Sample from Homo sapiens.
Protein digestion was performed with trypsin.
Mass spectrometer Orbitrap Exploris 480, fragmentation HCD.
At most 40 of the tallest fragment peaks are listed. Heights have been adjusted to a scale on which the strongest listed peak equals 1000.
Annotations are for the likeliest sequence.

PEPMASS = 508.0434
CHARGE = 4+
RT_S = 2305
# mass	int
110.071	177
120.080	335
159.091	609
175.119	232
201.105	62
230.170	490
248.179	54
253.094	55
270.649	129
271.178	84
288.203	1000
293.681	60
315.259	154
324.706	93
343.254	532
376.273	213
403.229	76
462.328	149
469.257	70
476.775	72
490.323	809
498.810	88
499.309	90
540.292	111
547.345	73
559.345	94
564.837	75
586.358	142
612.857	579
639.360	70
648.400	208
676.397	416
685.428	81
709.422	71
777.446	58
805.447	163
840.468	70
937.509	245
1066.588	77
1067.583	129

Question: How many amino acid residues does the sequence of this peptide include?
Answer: A total of 12 residues.

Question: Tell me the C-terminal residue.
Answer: Arginine, written R.

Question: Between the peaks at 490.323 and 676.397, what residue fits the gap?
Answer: Gap 186.074: tryptophan (W), residue mass 186.079.

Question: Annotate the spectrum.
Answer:
175.119	y1
288.203	y2
403.229	y3
540.292	y4
270.649	y4++
639.360	y5
498.810	y6++
612.857	y8++
343.254	b1
490.323	b2
676.397	b3
805.447	b4
271.178	y2-NH3
315.259	a1
462.328	a2
648.400	a3
777.446	a4
253.094	int. HD
586.358	int. PMK[+229.1629]
685.428	int. PMK[+229.1629]V
709.422	int. K[+229.1629]VHD
937.509	int. PMK[+229.1629]VHD
110.071	Imm-H
120.080	Imm-F
159.091	Imm-W
230.170	whole tag
499.309	y6++ isotope

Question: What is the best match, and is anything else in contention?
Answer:
- [+229.1629]-LFWEPMK[+229.1629]VHDIR [0.99]

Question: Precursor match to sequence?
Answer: The m/z calculates to 508.0419, so the error is +3.0 ppm.

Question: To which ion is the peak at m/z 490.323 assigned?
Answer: m/z 490.323, ion b2, the first 2 residues (LF), charge 1+.

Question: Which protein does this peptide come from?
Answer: Glutathione peroxidase 6 (GPX6, P59796), residues 169 to 180 (other genes whose proteins hold it: 1).